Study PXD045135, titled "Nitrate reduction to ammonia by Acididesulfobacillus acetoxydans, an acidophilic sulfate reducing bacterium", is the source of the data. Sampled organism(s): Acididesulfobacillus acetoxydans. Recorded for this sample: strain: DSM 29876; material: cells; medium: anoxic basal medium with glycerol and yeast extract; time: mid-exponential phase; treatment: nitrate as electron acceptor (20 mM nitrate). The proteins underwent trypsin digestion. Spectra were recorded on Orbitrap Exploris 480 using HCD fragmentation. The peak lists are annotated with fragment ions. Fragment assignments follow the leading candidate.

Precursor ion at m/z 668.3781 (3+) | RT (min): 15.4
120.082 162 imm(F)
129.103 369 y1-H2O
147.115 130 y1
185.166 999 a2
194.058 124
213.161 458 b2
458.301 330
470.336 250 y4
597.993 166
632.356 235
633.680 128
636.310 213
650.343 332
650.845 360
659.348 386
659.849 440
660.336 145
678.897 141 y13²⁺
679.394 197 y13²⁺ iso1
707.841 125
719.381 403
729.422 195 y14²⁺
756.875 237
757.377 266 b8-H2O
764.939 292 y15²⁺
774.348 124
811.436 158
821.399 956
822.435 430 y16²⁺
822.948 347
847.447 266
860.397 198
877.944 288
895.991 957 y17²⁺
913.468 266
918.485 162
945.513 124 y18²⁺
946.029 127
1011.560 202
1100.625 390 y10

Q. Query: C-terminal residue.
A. Lysine [K].

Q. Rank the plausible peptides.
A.
  IVFDATGAKPHSTHAPLLK, 99%
Further peaks fit a co-eluting peptide: NGRTETDGRPELSVEIAQSGQSGRK, charge 4, m/z 668.84; its peaks: y6 632.356, y7 719.381, b7 774.348, y8 847.447, y9 918.485